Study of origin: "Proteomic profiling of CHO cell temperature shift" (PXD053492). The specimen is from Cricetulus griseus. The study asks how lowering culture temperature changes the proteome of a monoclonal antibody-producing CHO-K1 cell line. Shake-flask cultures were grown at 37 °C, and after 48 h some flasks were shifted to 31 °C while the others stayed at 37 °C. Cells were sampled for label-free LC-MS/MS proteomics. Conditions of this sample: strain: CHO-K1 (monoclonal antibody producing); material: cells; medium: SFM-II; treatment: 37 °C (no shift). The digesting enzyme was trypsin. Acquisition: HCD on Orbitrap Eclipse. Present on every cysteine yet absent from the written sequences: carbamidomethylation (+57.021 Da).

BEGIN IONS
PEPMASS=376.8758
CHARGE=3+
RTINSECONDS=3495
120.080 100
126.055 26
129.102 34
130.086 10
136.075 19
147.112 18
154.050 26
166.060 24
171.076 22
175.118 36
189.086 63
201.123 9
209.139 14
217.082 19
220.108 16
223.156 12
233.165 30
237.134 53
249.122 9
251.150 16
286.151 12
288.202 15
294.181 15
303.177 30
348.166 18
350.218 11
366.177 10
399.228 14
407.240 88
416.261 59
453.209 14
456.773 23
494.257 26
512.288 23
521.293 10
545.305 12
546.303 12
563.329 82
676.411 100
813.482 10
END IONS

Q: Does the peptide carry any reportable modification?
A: No, nothing to report.

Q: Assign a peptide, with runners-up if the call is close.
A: SEVHLFLQR (very strong, 99%)

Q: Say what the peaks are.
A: imm. F = 120.080 | y1 = 175.118 | a2 = 189.086 | int VH-CO = 209.139 | b2 = 217.082 | int HL-CO = 223.156 | int VH = 237.134 | int HL = 251.150 | y2-NH3 = 286.151 | y2 = 303.177 | int EVH-H2O = 348.166 | int VHL = 350.218 | int EVH = 366.177 | y6 2+ = 407.240 | y3 = 416.261 | b4 = 453.209 | y7 2+ = 456.773 | y8-H2O 2+ = 512.288 | y8 2+ = 521.293 | y4-NH3 = 546.303 | y4 = 563.329 | y5 = 676.411

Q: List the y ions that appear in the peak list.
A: y1, y2, y3, y4, y5, y6, y7 and y8.

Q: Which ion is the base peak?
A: At m/z 676.411: y5, corresponding to the last 5 residues (LFLQR), charge 1+.

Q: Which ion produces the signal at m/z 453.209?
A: m/z 453.209 is assigned as b4, that is, the first 4 residues (SEVH), charge 1+.

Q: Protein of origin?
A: Superkiller complex protein 2 (I79_016437, G3HZD7), residues 564 to 572; number of other genes with the same peptide: 3.